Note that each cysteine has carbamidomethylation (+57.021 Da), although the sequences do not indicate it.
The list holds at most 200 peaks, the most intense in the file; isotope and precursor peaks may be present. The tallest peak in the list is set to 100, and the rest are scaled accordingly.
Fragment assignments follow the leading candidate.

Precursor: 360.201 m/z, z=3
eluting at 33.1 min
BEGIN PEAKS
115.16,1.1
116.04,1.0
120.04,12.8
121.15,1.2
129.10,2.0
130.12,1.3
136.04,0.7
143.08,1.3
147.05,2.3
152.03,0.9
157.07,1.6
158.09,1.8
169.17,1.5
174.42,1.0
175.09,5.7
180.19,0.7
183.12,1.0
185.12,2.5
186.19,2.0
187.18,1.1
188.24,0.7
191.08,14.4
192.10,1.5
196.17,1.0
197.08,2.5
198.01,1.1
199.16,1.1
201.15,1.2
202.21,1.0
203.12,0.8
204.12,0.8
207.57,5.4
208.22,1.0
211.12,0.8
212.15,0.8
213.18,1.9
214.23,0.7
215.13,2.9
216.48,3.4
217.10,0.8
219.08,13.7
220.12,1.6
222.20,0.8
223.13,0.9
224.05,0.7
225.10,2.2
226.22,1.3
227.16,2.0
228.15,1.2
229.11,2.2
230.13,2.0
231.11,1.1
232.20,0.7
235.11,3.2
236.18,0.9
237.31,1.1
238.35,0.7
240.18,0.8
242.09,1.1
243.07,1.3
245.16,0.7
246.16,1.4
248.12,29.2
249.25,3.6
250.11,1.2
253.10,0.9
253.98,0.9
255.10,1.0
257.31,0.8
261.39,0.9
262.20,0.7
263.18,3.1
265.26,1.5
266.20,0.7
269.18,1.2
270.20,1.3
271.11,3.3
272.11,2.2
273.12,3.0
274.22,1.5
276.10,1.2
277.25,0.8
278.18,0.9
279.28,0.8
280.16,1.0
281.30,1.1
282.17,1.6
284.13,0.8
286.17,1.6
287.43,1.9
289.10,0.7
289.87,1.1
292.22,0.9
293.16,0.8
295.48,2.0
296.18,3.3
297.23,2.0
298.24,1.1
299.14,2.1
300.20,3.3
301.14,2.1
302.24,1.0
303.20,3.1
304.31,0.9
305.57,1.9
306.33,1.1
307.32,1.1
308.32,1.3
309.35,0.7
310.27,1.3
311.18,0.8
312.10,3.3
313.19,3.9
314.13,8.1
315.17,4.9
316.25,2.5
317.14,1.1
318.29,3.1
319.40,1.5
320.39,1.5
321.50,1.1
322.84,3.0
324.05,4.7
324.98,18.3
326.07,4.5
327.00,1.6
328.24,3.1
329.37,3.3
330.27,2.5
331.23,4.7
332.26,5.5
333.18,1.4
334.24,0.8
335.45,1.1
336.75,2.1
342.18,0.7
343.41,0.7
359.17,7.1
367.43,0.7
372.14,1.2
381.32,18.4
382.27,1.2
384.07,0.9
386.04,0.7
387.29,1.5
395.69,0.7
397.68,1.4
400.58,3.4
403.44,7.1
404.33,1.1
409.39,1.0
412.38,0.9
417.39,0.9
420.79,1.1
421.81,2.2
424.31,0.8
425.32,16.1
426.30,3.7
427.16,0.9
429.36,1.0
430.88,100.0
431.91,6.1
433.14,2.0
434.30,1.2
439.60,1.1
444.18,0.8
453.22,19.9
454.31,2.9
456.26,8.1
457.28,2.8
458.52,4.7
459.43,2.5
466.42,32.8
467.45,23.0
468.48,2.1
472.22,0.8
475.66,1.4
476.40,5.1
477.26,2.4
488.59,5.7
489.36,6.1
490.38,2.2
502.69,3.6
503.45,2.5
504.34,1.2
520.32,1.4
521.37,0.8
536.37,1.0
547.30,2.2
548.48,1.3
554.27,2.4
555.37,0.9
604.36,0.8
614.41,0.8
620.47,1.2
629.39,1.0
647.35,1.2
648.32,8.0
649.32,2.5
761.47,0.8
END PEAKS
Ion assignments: 120.04 (imm F), 175.09 (y(1)), 191.08 (a(2)), 219.08 (b(2)), 303.20 (y(2)), 324.98 (y(5)++), 381.32 (y(6)++), 430.88 (y(7)++), 453.22 (b(8)++), 466.42 (y(8)++), 547.30 (y(4)), 648.32 (y(5)), 649.32 (y(5) isotope)
Proposed sequence: FAVITDEKR (99%)
Elemental formula: C48H79N13O15; Calculated mass: 1077.5819 Da; Intensity explained: 38%; Backbone bonds with an ion: 7 of 8; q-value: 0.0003; Protein's organism: Trypanosoma cruzi

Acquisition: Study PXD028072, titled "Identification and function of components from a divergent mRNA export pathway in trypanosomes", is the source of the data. Species of origin: Trypanosoma cruzi Dm28c. The sample: strain: Dm28c; treatment: pull-down bait TcSub2. Protease for the digest: trypsin. The data come from LTQ Orbitrap XL ETD. Fragment tolerance: 0.5 m/z.